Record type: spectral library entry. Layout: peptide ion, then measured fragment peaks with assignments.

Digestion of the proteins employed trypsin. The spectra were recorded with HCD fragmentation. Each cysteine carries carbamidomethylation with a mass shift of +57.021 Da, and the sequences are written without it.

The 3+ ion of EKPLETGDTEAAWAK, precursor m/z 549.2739
147.113	20	y1
159.078	5	int(TG)
159.092	40	imm. W
183.150	34	int(PL-CO)
187.087	5	?
203.103	11	int(ET-CO)
211.145	25	int(PL)
213.087	9	int(ET-H2O)
218.150	48	y2
222.124	9	?
231.098	12	int(ET)
240.135	62	b2-H2O
258.123	10	int(AW)
258.146	12	b2
274.104	16	int(TGD)
329.161	20	int(AAW)
340.187	35	int(PLE)
351.169	8	?
369.180	12	?
385.138	5	?
400.199	9	int(AAWA)
404.230	49	y3
441.236	9	int(PLET)
450.269	19	b4-H2O
468.284	5	b4
471.292	16	?
475.267	38	y4
546.305	100	y5
579.318	12	b5-H2O
597.333	7	b5
613.283	24	b12-NH3 2+
657.346	18	?
658.360	8	?
675.348	43	y6
680.365	5	b6-H2O
776.395	30	y7
852.410	11	b8-H2O
856.498	5	?
891.428	11	y8
948.441	15	y9
Match confidence: 99%

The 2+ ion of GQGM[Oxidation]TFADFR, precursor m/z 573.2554
141.066	11	?
141.102	7	?
147.112	39	?
154.096	9	?
157.133	14	?
169.060	40	b2-NH3
169.097	12	?
173.091	7	?
175.118	19	y1
177.119	7	?
185.128	10	?
186.087	10	b2
212.102	9	?
216.099	7	?
233.131	10	?
243.133	8	?
246.124	7	?
247.105	11	?
258.146	8	?
261.153	8	?
299.279	9	?
322.188	100	y2
344.143	12	?
357.179	10	?
378.695	9	y6 2+
469.171	10	?
494.195	11	?
508.252	18	y4
530.890	9	?
563.299	14	?
585.291	14	?
655.320	19	y5
689.346	16	?
690.358	12	?
756.371	19	y6
848.399	17	?
896.428	47	y8-CH4SO
947.537	35	?
960.414	16	y8
Match confidence: 99%